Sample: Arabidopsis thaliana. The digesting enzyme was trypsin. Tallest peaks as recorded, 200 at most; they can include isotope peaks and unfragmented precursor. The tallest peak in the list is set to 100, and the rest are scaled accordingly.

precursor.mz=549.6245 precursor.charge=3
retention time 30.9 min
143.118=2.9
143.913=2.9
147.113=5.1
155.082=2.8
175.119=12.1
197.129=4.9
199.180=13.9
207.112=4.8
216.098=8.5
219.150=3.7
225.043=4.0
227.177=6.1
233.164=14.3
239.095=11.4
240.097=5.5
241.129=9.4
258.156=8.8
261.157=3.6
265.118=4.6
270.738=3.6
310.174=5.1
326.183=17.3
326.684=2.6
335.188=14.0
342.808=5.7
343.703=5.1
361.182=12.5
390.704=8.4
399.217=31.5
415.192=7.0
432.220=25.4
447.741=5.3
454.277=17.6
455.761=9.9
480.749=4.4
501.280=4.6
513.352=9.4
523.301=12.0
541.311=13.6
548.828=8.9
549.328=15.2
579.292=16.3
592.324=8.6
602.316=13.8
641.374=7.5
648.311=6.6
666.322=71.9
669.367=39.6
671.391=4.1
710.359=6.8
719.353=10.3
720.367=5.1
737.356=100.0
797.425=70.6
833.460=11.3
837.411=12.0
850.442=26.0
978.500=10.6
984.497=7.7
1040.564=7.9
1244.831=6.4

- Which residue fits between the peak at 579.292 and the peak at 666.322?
  The interval measures 87.030 and matches serine (S), residue mass 87.032.

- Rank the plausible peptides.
  TRPVSQQLASFAGER 0.99

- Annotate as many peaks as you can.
  y7 = 737.356, y6 = 666.322, b7 = 797.425, b6 = 669.367, b7++ = 399.217, y8 = 850.442, y4 = 432.220, b4 = 454.277, b6-H2O++ = 326.183, y5 = 579.292, b6++ = 335.188, b5 = 541.311, y3 = 361.182, y1 = 175.119, b5-H2O = 523.301, y9 = 978.500, y7-H2O = 719.353, b8++ = 455.761, b2-NH3 = 241.129, b2 = 258.156, int(SQ) = 216.098, b7-NH3++ = 390.704, a6 = 641.374, y4-NH3 = 415.192, y6-H2O = 648.311, int(PV) = 197.129, y9-H2O++ = 480.749, b6-H2O++ 13C = 326.684